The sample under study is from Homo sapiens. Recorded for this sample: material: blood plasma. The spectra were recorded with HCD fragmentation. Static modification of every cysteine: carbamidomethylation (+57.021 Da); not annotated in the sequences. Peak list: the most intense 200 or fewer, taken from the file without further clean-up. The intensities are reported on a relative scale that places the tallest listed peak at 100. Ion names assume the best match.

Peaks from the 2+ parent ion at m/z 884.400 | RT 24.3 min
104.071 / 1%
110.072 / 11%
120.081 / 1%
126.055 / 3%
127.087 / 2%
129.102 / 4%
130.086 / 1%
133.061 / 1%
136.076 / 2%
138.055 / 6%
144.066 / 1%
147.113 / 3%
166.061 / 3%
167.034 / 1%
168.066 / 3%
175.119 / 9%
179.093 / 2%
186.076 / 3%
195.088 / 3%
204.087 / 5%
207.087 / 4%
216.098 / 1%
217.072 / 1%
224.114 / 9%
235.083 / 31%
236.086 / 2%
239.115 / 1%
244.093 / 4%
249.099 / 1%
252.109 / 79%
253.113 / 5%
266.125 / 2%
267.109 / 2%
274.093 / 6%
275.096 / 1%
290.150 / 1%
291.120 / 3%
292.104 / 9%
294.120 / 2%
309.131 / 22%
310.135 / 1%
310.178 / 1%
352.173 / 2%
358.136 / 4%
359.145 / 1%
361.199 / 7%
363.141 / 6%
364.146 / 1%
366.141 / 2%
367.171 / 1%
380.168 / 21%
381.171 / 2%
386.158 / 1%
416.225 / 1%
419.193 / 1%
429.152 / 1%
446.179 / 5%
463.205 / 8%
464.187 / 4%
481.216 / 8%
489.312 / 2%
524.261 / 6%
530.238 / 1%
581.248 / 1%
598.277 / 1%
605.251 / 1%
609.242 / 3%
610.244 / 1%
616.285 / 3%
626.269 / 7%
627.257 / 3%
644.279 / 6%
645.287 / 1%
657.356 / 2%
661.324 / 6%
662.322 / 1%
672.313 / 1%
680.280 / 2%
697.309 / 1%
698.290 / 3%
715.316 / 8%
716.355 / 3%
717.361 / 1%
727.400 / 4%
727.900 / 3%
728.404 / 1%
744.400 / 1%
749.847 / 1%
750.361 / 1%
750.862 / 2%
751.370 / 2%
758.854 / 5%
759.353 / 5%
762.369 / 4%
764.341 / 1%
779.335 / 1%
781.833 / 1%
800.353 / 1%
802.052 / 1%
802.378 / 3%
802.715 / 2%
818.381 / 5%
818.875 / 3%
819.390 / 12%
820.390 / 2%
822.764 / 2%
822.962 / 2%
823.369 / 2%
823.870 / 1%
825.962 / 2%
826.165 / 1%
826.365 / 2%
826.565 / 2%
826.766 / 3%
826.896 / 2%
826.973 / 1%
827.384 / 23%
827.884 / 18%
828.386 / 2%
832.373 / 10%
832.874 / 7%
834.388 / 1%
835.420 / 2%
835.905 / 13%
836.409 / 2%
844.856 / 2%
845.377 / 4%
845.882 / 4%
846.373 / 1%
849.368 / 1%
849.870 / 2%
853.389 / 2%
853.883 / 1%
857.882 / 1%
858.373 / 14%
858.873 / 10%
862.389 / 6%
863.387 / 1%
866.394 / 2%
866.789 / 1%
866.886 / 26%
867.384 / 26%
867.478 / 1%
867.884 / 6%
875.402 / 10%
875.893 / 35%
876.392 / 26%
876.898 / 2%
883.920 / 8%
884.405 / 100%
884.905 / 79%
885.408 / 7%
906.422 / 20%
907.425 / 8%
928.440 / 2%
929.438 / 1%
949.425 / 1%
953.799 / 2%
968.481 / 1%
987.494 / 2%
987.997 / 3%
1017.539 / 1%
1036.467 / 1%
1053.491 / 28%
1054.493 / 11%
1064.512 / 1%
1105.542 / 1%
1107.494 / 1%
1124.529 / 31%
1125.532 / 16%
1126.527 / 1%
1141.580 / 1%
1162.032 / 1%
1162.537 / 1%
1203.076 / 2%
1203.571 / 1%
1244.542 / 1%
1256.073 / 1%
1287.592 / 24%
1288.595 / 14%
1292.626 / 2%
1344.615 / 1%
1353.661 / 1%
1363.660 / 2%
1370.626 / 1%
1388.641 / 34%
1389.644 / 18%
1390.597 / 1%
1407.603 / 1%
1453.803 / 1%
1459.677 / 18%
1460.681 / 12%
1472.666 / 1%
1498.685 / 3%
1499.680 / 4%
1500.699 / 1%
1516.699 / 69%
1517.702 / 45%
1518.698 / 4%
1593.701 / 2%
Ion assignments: {"175.119": "y1 +R", "361.199": "y2 +W", "524.261": "y3 +Y", "661.324": "y4 +H", "762.369": "y5 +T", "819.390": "y6 +G", "906.422": "y7 +S", "1053.491": "y8 +F", "1124.529": "y9 +A", "1287.592": "y10 +Y", "1388.641": "y11 +T", "1459.677": "y12 +A", "1516.699": "y13 +G", "758.854": "y13 2+", "827.384": "y14 2+ +H", "252.109": "b2 +NH", "309.131": "b3 +G", "380.168": "b4 +A", "481.216": "b5 +T", "644.279": "b6 +Y", "715.316": "b7 +A", "862.389": "b8 +F", "949.425": "b9 +S", "1107.494": "b11 +GT", "1244.542": "b12 +H", "1407.603": "b13 +Y", "1593.701": "b14 +W", "1036.467": "y8-NH3", "1370.626": "y11-H2O", "1498.685": "y13-H2O", "1499.680": "y13-NH3", "749.847": "y13-H2O 2+", "818.381": "y14-H2O 2+", "235.083": "b2-NH3", "291.120": "b3-H2O", "292.104": "b3-NH3", "363.141": "b4-NH3", "463.205": "b5-H2O", "464.187": "b5-NH3", "626.269": "b6-H2O", "627.257": "b6-NH3", "697.309": "b7-H2O", "698.290": "b7-NH3", "224.114": "a2", "352.173": "a4", "616.285": "a6", "834.388": "a8", "875.402": "precursor-H2O 2+", "875.893": "precursor-NH3 2+", "884.405": "precursor 2+", "195.088": "int HG", "239.115": "int TH", "266.125": "int HGA", "367.171": "int HGAT", "110.072": "immonium H", "120.081": "immonium F", "136.076": "immonium Y", "236.086": "b2-NH3 isotope", "253.113": "b2 isotope", "310.135": "b3 isotope", "364.146": "b4-NH3 isotope", "381.171": "b4 isotope", "645.287": "b6 isotope", "662.322": "y4 isotope", "759.353": "y13 2+ isotope", "820.390": "y6 isotope", "827.884": "y14 2+ isotope", "828.386": "y14 2+ 2nd isotope", "863.387": "b8 isotope", "876.392": "precursor-NH3 2+ isotope", "876.898": "precursor-NH3 2+ 2nd isotope", "884.905": "precursor 2+ isotope", "885.408": "precursor 2+ 2nd isotope", "907.425": "y7 isotope", "1054.493": "y8 isotope", "1125.532": "y9 isotope", "1126.527": "y9 2nd isotope", "1288.595": "y10 isotope", "1389.644": "y11 isotope", "1460.681": "y12 isotope", "1517.702": "y13 isotope", "1518.698": "y13 2nd isotope"}
Possible peptides:
  NHGATYAFSGTHYWR (very likely, 90%)
Mods: none; Formula: C81H106N24O22; Calculated monoisotopic mass: 1766.7914 Da; Share of listed intensity explained: 76%; Cleavages seen: 14 of 14; Source protein: Hemopexin (HPX, P02790); Position in protein: 270-284; Organism: Homo sapiens; Residues the ladder does not order: none